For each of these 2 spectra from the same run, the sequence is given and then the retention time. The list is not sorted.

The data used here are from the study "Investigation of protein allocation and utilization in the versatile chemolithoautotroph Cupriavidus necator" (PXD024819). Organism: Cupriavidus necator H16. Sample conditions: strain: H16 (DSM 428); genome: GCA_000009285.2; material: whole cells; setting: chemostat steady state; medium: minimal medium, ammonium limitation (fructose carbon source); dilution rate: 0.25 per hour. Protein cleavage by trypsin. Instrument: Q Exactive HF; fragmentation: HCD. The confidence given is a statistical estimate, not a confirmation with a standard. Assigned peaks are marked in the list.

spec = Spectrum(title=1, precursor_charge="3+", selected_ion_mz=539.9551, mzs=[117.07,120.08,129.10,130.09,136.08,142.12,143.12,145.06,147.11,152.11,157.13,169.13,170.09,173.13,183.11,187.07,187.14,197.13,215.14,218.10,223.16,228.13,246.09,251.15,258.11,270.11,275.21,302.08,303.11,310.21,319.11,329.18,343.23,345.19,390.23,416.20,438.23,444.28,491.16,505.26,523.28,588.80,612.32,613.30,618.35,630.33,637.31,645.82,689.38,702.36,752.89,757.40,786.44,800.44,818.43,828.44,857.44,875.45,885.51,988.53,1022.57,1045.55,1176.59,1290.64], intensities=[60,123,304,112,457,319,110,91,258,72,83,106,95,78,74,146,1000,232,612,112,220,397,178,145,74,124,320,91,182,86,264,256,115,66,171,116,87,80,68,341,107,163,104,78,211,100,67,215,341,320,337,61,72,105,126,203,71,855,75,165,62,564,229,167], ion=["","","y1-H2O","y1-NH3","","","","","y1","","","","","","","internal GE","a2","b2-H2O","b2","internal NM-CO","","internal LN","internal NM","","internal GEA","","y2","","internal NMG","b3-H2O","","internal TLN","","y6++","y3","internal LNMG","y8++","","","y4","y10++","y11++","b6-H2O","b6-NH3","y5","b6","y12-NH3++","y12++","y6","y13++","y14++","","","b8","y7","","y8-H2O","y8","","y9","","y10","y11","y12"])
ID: ITLNMGLGEAIN[Deamidated]DKK, probability 99%
Retention time: 41.8 min

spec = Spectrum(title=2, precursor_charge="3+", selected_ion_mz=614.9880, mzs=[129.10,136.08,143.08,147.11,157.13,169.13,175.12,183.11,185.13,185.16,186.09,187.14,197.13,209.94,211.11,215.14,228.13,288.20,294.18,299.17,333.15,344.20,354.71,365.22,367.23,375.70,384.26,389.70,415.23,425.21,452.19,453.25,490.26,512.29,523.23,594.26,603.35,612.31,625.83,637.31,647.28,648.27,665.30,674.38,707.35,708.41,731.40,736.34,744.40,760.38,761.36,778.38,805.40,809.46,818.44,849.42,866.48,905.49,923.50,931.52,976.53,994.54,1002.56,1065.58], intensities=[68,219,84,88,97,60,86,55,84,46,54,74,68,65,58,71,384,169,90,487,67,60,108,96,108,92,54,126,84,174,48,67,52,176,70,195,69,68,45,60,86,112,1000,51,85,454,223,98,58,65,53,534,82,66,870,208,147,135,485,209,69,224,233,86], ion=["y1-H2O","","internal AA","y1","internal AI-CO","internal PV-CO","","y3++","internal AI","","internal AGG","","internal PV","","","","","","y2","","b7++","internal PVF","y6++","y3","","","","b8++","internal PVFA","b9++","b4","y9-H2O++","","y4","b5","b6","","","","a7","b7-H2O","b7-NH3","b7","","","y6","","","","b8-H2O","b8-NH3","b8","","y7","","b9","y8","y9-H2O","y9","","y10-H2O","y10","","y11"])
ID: QDHAAAAIAAGGTPVFAFK, probability 99%
Retention time: 43.5 min